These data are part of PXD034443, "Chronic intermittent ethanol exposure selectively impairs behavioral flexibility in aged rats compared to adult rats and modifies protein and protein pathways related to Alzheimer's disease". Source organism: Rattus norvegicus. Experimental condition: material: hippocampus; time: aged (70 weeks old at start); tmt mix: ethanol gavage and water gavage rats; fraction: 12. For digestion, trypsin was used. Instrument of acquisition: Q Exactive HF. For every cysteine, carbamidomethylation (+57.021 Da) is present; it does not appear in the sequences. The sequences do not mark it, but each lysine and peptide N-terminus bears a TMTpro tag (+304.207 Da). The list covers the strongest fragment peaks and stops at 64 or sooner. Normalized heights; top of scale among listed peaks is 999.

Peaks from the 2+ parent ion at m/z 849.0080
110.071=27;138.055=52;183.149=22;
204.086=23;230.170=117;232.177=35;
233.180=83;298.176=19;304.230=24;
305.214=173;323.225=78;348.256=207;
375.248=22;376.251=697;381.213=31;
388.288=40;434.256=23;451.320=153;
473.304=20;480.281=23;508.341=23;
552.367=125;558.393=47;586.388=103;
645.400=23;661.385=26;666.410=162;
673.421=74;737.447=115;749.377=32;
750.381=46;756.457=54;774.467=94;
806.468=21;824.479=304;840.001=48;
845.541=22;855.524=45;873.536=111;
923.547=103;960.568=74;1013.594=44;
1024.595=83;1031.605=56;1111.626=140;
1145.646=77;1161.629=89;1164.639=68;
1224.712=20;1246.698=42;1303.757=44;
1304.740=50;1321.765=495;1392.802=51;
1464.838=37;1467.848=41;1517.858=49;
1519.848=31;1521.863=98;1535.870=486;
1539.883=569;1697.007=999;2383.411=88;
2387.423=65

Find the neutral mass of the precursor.
In daltons, 1696.001, from (m/z − 1.00728) × 2.

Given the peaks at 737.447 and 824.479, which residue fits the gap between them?
Measured gap 87.032 versus residue mass 87.032: a match to serine (S).

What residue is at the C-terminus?
K, that is, lysine.

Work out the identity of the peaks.
298.176 -> internal-PLS | 305.214 -> cleaved tag | 348.256 -> a1 | 376.251 -> b1 | 451.320 -> y1 | 473.304 -> b2 | 552.367 -> y2 | 558.393 -> a3 | 586.388 -> b3 | 661.385 -> y10++ | 666.410 -> y3 | 673.421 -> b4 | 737.447 -> y4 | 756.457 -> b5-H2O | 774.467 -> b5 | 806.468 -> y5-H2O | 824.479 -> y5 | 840.001 -> prec-H2O++ | 845.541 -> a6 | 855.524 -> b6-H2O | 873.536 -> b6 | 923.547 -> y6 | 960.568 -> b7 | 1013.594 -> b8-H2O | 1024.595 -> y7 | 1031.605 -> b8 | 1111.626 -> y8 | 1145.646 -> b9 | 1224.712 -> y9 | 1246.698 -> b10 | 1303.757 -> y10-H2O | 1304.740 -> y10-NH3 | 1321.765 -> y10 | 1697.007 -> prec

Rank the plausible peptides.
- APLSTVSANTK (prob. 99%)

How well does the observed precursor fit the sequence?
The calculated m/z equals 849.0081; accordingly, the error equals -0.1 ppm.

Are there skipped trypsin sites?
No missed cleavages.